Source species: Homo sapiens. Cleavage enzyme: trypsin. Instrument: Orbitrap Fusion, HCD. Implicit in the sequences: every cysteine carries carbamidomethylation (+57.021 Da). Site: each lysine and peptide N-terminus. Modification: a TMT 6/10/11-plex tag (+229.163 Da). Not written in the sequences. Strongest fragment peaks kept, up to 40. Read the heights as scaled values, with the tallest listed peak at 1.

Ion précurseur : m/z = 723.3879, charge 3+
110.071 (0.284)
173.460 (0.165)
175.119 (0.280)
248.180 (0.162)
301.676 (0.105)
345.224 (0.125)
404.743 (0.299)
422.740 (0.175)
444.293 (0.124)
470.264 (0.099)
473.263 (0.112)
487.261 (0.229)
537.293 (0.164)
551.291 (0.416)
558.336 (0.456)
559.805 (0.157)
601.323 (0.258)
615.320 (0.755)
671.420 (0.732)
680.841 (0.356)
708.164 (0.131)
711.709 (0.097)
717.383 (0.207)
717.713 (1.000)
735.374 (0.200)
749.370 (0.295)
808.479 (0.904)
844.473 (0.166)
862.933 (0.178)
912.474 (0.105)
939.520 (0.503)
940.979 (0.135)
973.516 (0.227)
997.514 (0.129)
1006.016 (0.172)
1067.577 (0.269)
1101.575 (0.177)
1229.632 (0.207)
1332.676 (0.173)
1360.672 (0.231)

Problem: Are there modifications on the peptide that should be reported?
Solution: The answer is no.

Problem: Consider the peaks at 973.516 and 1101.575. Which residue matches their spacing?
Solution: Gap: 128.059 | Match: glutamine (Q) | Residue mass: 128.059

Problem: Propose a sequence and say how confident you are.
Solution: RSELEEQQMHLNVGLR
Match probability: 0.99

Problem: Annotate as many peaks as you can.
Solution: 717.71 p-NH3+++, 808.48 y7+, 615.32 b8++, 671.42 y6+, 939.52 y8+, 558.34 y5+, 551.29 b7++, 680.84 b9++, 404.74 y7++, 749.37 b10++, 110.07 imm H, 175.12 y1+, 1067.58 y9+, 1360.67 b9+, 487.26 b6++, 973.52 b6+, 717.38 p-H2O+++, 1229.63 b8+, 862.93 b12++, 1101.58 b7+, 422.74 b5++, 1332.68 a9+, 844.47 b5+, 940.98 b14++, 997.51 b15++, 345.22 y3+, 444.29 y4+, 912.47 b13++, 301.68 b3++, 470.26 y8++

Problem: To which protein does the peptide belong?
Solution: Cytoplasmic dynein 1 heavy chain 1 (DYNC1H1, Q14204), residues 3191 to 3206.

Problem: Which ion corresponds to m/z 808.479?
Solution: m/z: 808.479 | Ion: y7+ | Description: the last 7 residues (HLNVGLR), charge 1+

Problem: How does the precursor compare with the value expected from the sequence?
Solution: Using the theoretical m/z of 723.3863, one obtains an error of +2.2 ppm.

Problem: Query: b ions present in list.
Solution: b3, b5, b6, b7, b8, b9, b10, b12, b13, b14 and b15.